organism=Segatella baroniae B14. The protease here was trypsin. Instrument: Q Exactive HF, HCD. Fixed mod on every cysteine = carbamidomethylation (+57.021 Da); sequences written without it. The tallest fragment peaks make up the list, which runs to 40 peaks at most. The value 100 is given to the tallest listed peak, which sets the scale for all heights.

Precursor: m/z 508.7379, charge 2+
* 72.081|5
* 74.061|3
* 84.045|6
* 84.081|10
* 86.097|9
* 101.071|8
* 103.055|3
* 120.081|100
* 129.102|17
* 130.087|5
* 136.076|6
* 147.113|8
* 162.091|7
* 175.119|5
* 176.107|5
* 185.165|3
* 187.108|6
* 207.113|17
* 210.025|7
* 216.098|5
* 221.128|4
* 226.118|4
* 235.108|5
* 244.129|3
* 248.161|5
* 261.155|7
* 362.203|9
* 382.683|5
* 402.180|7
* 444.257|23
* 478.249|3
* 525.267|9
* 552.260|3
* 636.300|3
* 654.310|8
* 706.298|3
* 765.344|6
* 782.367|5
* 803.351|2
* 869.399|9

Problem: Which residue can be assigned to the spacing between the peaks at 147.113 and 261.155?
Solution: Gap of 114.042 observed, consistent with residue mass 114.043 for asparagine (N).

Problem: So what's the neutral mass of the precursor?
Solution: The expression (m/z − 1.00728) × 2 evaluates to 1015.461 Da.

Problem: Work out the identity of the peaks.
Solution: 147.113 (y(1)); 261.155 (y(2)); 362.203 (y(3)); 525.267 (y(4)); 654.310 (y(5)); 782.367 (y(6)); 869.399 (y(7)); 235.108 (b(2)); 129.102 (y(1)-18); 130.087 (y(1)-17); 244.129 (y(2)-17); 636.300 (y(5)-18); 765.344 (y(6)-17); 382.683 (y(6)-18^2+); 207.113 (a(2)); 216.098 (int(SQ)); 74.061 (T immonium); 84.045 (E-18 immonium); 84.081 (K-17 immonium); 101.071 (Q immonium); 120.081 (F immonium); 136.076 (Y immonium)

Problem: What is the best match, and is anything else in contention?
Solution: FSQEYTNK
Estimated confidence: secure
Lower-ranked matches: n/a

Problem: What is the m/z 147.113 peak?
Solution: m/z: 147.113 | Ion: y(1) | Description: the last residue (K), charge 1+

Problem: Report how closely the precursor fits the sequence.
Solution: The theoretical m/z is 508.7378, which gives an error of +0.2 ppm.

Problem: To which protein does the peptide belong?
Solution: Putative membrane protein (PBR_2240, D8DV55), residues 665 to 672.